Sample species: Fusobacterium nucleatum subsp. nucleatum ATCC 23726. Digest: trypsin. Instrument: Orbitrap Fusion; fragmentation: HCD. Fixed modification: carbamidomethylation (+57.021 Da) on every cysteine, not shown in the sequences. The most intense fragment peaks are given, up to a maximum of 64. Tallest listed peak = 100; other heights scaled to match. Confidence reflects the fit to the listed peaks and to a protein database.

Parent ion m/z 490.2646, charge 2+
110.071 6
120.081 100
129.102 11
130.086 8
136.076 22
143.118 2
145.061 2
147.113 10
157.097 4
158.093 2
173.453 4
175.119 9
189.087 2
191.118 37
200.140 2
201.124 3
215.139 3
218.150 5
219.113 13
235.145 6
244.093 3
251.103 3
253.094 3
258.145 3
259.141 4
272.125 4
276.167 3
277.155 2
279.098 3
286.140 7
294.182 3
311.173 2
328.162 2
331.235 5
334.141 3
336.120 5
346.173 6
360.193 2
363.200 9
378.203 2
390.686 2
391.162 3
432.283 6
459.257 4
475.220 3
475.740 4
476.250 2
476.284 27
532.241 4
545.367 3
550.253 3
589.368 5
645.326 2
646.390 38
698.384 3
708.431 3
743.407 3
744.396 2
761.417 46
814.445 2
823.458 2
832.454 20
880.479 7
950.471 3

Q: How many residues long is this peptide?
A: 9 residues in total.

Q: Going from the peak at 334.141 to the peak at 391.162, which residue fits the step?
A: The difference is 57.021, which corresponds to glycine (G), residue mass 57.021.

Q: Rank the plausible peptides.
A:
1. FADGILSTR | 0.99

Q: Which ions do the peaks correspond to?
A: Imm-F = 120.081, y1-NH3 = 158.093, y1 = 175.119, int. ST = 189.087, a2 = 191.118, int. LS = 201.124, b2 = 219.113, int. ADG = 244.093, y2-NH3 = 259.141, y2 = 276.167, int. DGI = 286.140, b3 = 334.141, y3-NH3 = 346.173, y3 = 363.200, b4 = 391.162, y4-NH3 = 459.257, y4 = 476.284, y5 = 589.368, y6 = 646.390, y7-H2O = 743.407, y7-NH3 = 744.396, y7 = 761.417, y8-H2O = 814.445, y8 = 832.454

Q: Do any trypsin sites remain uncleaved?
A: The peptide contains none.

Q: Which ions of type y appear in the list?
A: y1, y2, y3, y4, y5, y6, y7 and y8.

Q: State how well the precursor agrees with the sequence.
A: Error +1.2 ppm vs. calculated m/z 490.2640.

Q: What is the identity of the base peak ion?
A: m/z 120.081 is labelled Imm-F, which refers to the immonium ion of phenylalanine.